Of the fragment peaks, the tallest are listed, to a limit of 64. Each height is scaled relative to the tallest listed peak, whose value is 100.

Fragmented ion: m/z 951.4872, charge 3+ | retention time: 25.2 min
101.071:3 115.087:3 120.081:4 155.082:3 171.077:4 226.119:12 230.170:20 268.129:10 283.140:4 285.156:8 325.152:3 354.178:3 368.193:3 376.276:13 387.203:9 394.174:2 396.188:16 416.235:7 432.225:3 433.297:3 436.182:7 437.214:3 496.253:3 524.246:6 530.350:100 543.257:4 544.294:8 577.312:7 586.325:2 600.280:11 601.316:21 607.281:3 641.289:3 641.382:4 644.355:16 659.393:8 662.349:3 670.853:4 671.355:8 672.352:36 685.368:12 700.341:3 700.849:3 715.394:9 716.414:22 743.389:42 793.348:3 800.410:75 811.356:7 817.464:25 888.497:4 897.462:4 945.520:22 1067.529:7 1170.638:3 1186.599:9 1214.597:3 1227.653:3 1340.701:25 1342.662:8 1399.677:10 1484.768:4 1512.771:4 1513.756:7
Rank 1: (+229.16)-GEQGAAGPP(+15.99)GFQGLP(+15.99)GPQGATGEPGK(+229.16) (75%) / another sequence or form (25%)
Precursor neutral mass: 2851.440 Da
Assignments: 101.071 is imm Q; 120.081 is imm F; 155.082 is internal GP; 171.077 is internal P(+15.99)G; 226.119 is internal PQ; 230.170 is tag ion; 268.129 is internal GPP(+15.99); 283.140 is internal GPQ; 325.152 is internal GPP(+15.99)G; 354.178 is internal PQGA; 376.276 is y1; 396.188 is internal P(+15.99)GPQ; 416.235 is b2; 433.297 is y2; 524.246 is internal P(+15.99)GPQGA; 530.350 is y3; 543.257 is internal PP(+15.99)GFQ; 544.294 is b3; 577.312 is y10-NH3++; 600.280 is internal PP(+15.99)GFQG; 601.316 is b4; 641.382 is y4-H2O; 644.355 is a5; 659.393 is y4; 670.853 is y12++; 672.352 is b5; 715.394 is a6; 716.414 is y5; 743.389 is b6; 800.410 is b7; 817.464 is y6; 888.497 is y7; 897.462 is b8; 945.520 is y8; 1067.529 is b10; 1170.638 is y10; 1186.599 is a11; 1214.597 is b11; 1227.653 is y11; 1340.701 is y12; 1342.662 is b12; 1399.677 is b13; 1484.768 is a14; 1512.771 is b14

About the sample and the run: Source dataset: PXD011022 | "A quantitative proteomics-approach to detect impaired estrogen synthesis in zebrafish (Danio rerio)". The sample originates from Danio rerio. Recorded for this sample: material: testis; time: 21 days exposure. The protease here was trypsin. Recorded on Q Exactive.